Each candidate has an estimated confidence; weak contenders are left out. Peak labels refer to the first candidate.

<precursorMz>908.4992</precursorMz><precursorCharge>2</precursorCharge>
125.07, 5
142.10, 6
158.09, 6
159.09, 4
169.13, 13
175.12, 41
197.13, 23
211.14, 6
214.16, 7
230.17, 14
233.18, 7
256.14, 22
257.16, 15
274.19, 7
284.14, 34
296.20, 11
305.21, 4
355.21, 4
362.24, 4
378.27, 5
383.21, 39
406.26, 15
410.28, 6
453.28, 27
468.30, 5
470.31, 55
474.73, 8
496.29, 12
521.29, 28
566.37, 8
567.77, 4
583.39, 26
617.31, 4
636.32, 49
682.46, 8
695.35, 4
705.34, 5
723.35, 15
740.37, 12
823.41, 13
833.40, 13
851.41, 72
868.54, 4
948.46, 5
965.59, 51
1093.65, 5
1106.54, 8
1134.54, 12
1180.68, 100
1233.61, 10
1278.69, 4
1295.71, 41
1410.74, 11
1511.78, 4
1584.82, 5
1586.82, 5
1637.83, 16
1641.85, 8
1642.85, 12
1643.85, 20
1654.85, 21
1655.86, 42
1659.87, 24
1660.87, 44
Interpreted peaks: 175.12 (y1), 274.19 (y2), 470.31 (y4), 583.39 (y5), 682.46 (y6), 868.54 (y7), 965.59 (y8), 1093.65 (y9), 1180.68 (y10), 1295.71 (y11), 1410.74 (y12), 406.26 (b1), 521.29 (b2), 636.32 (b3), 723.35 (b4), 851.41 (b5), 948.46 (b6), 1134.54 (b7), 1233.61 (b8), 158.09 (y1-17), 257.16 (y2-17), 453.28 (y4-17), 566.37 (y5-17), 1278.69 (y11-17), 705.34 (b4-18), 833.40 (b5-18), 378.27 (a1), 695.35 (a4), 823.41 (a5), 1106.54 (a7), 169.13 (int. PV-28), 197.13 (int. PV), 211.14 (int. LP), 256.14 (int. PW-28), 284.14 (int. PW), 296.20 (int. PVV), 383.21 (int. PWV), 496.29 (int. PWVL), 159.09 (imm(W)), 305.21 (tag ion)
Match: [TMTpro]-TDDSQPWVLPVVR [confident, 99%]
Mods: a TMTpro tag on the N-terminus
Formula: C76[13C]7H131N19[15N]2O24
Calculated mass: 1814.9851 Da
Share of listed intensity explained: 74%
Bond coverage: 11 of 12
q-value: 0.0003
Protein: Aspartate aminotransferase, cytoplasmic (Got1, P13221)
Protein's organism: Rattus norvegicus
Order not shown by the fragments: P10-V11

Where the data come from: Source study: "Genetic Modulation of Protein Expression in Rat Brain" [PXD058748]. Origin (species): Rattus norvegicus. Conditions of this sample: material: whole brain. Proteins were subjected to digestion with trypsin. Fragmentation was carried out by HCD, with Orbitrap Fusion as the instrument.